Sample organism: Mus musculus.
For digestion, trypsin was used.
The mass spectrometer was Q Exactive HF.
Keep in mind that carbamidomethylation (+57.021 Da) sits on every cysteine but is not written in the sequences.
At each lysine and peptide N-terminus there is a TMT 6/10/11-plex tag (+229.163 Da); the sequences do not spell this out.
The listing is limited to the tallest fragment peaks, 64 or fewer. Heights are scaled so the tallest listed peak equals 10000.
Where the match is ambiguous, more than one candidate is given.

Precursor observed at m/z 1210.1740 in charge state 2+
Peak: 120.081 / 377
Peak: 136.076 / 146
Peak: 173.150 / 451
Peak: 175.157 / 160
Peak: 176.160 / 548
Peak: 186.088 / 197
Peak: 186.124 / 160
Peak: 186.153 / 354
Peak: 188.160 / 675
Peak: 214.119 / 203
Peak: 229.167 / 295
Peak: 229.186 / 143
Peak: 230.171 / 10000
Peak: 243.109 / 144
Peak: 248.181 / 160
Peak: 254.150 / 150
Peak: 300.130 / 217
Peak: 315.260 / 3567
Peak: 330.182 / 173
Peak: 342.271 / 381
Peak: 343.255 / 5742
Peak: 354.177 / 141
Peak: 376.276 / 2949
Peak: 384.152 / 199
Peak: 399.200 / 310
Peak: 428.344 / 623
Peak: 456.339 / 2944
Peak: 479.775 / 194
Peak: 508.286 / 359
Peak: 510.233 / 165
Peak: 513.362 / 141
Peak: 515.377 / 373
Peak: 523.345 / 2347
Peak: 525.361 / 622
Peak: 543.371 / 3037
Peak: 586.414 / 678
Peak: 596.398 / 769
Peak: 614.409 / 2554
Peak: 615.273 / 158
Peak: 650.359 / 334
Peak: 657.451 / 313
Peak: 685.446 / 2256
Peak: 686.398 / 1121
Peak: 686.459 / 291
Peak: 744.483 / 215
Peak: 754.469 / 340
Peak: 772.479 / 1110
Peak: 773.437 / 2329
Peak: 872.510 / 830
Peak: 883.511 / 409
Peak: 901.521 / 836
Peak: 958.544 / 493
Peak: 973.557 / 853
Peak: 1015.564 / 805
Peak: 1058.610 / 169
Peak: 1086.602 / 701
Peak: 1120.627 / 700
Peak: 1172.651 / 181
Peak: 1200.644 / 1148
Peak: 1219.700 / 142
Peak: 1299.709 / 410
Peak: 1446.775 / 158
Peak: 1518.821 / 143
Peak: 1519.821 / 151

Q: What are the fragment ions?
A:
376.276 y1
523.345 y2
773.437 y4
872.510 y5
973.557 y6
1120.627 y7
1219.700 y8
1518.821 y12
343.255 b1
456.339 b2
543.371 b3
614.409 b4
685.446 b5
772.479 b6
901.521 b7
958.544 b8
1015.564 b9
1086.602 b10
1200.644 b11
1299.709 b12
1446.775 b13
525.361 b3-H2O
596.398 b4-H2O
754.469 b6-H2O
883.511 b7-H2O
315.260 a1
428.344 a2
515.377 a3
586.414 a4
657.451 a5
744.483 a6
1058.610 a10
1172.651 a11
186.088 internal-AN
186.124 internal-NV-CO
214.119 internal-NV
243.109 internal-GAN
300.130 internal-GGAN
120.081 immonium F
136.076 immonium Y
230.171 whole tag
1519.821 y12 iso1

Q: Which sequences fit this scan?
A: IISAASEGGANVFTVSYFK
Confidence: secure

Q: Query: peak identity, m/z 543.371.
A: You are looking at b3 at m/z 543.371, which corresponds to the first 3 residues (IIS), charge 1+.

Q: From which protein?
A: Aspartate--tRNA ligase, cytoplasmic (Dars1, Q922B2), residues 223 to 241.

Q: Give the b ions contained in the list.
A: b1, b2, b3, b4, b5, b6, b7, b8, b9, b10, b11, b12 and b13.

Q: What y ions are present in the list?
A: y1, y2, y4, y5, y6, y7, y8 and y12.